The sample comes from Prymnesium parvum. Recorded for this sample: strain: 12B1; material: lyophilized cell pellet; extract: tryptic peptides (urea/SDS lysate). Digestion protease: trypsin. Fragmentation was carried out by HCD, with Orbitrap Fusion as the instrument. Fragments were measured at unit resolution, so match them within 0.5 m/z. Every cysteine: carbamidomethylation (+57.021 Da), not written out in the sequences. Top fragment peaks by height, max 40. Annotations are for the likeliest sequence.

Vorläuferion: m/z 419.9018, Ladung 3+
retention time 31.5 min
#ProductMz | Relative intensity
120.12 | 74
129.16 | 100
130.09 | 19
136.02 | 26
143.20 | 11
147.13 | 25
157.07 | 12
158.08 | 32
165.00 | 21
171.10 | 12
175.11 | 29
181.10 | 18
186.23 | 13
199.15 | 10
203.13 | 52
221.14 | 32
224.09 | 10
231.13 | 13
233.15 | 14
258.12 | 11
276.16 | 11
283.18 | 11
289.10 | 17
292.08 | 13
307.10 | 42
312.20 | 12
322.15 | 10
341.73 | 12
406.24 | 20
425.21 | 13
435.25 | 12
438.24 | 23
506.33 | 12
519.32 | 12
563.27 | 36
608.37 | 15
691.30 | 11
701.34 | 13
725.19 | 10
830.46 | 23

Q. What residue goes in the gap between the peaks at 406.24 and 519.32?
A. Subtraction gives 113.08, which matches the residue mass of leucine or isoleucine (L/I) (113.08).

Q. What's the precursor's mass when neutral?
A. Subtract 1.00728 from the m/z and multiply the result by 3: 1256.684 Da.

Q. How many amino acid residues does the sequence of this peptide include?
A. Number of residues: 12.

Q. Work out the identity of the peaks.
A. 129.16 b2 or y1-18 | 147.13 y1 | 307.10 y2 | 406.24 y3 | 519.32 y4 | 608.37 b7-18 | 830.46 y7

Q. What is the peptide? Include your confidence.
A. AGNGKPTLIVCK - very high, 99%

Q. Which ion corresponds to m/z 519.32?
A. You are looking at y4 at m/z 519.32, which corresponds to the last 4 residues (IVCK), charge 1+.